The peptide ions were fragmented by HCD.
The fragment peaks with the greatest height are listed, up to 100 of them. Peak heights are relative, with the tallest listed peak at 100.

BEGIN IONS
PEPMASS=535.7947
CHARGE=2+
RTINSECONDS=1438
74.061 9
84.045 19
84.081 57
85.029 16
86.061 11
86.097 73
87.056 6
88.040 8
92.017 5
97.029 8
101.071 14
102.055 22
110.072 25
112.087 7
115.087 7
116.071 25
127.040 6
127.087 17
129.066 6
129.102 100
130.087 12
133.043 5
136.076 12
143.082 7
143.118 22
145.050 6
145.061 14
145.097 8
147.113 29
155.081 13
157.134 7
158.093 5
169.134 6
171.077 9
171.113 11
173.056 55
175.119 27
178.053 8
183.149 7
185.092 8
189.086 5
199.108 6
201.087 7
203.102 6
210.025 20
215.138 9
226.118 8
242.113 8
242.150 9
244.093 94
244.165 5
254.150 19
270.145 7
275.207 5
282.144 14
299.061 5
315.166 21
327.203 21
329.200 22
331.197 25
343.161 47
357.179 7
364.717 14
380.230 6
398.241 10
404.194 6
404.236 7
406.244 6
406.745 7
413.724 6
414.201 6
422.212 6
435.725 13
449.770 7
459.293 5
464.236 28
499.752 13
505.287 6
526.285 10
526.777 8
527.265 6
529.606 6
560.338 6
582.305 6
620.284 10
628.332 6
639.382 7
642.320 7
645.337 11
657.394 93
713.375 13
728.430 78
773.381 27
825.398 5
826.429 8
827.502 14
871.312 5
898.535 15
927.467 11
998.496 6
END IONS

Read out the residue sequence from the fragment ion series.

Given a precursor m/z of 535.7947 and a charge of 2+, the neutral mass equals 1069.575 Da.

Starting from water plus a proton (19.018), the y series reads from the C-terminus:
y1 147.113: +128.095 = K
y3 331.197: +184.084 = tentatively P + S, order unknown
y4 459.293: +128.096 = K
y5 560.338: +101.045 = T
y6 657.394: +97.056 = P
y7 728.430: +71.036 = A
y8 827.502: +99.072 = V
y9 898.535: +71.033 = A
MH+ - last y ion: 172.05 = tentatively D + G, order unknown

The b ions, taken from the N-terminus, build up from a proton (1.007):
b 173.056: +172.049 = tentatively D + G, order unknown
b 244.093: +71.037 = A
b 343.161: +99.068 = V
b 414.201: +71.040 = A

Combined: [172.049]AVAPTK[184.084]K. These steps give only the mass of each gap.

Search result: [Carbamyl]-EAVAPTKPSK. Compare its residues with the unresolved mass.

[Carbamyl]-E accounts for the 172.049 gap (calc. 172.048).
PS accounts for the 184.084 gap (calc. 184.085).
Total: 1069.577 Da calculated, 1069.575 Da from the precursor.

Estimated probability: 99%
Fragment assignments:
ion	m/z
imm. T	74.061
imm. E-H2O	84.045
imm. K-NH3	84.081
imm. E	102.055
y1-H2O	129.102
y1-NH3	130.087
a1	145.061
y1	147.113
b1	173.056
int. AVA	242.150
b2	244.093
int. APT	270.145
a3	315.166
int. PTK	327.203
y6^2+	329.200
y3	331.197
b3	343.161
y7^2+	364.717
int. APTK	398.241
b4	414.201
y9^2+	449.770
y4	459.293
y5	560.338
y6-H2O	639.382
y6	657.394
y7	728.430
y8	827.502
y9	898.535